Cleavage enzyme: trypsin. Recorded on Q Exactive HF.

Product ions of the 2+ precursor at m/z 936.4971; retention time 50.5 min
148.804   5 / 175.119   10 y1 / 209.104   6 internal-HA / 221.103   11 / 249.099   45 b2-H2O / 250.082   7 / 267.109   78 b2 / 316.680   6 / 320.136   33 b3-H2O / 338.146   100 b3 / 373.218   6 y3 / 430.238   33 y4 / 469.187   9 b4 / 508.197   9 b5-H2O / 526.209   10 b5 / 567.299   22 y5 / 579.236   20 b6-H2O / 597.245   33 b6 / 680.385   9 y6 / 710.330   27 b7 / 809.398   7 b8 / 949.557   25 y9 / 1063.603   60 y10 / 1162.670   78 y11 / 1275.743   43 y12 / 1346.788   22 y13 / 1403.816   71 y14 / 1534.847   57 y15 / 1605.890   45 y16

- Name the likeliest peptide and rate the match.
    EHAMGAIVNGIVLHGPTR, probability 99%